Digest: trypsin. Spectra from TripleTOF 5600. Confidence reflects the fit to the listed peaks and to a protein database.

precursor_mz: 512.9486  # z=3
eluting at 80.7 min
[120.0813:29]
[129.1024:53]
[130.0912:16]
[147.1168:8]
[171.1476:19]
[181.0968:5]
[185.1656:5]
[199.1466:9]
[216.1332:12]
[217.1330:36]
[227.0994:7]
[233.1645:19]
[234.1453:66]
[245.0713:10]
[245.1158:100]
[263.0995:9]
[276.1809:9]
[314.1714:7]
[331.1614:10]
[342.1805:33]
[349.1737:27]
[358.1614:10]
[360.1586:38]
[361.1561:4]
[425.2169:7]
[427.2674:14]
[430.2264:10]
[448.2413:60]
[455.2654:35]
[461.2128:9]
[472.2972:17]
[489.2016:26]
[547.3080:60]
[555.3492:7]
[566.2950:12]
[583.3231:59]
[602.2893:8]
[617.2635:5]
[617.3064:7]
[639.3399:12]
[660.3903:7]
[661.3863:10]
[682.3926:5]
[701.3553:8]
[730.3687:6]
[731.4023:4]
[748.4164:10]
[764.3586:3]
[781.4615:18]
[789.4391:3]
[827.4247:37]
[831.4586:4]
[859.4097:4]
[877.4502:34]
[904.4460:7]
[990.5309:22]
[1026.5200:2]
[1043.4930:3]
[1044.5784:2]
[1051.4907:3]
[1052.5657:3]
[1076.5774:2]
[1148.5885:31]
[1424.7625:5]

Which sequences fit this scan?
LFKPFDELVVDSK
Estimated probability: 0.99

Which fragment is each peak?
234.1453 y2, 349.1737 y3, 448.2413 y4, 547.3080 y5, 660.3903 y6, 789.4391 y7, 1148.5885 y10, 748.4164 b6, 877.4502 b7, 990.5309 b8, 129.1024 y1-H2O, 216.1332 y2-H2O, 331.1614 y3-H2O, 430.2264 y4-H2O, 233.1645 a2, 314.1714 internal-VVD, 358.1614 internal-DEL, 360.1586 internal-PFD, 489.2016 internal-PFDE, 701.3553 internal-PFDELV, 120.0813 Imm-F

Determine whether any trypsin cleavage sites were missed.
Missed sites: 0.

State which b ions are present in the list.
b6, b7 and b8.

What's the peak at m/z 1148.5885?
The peak at m/z 1148.5885 is y10: the last 10 residues (PFDELVVDSK), charge 1+.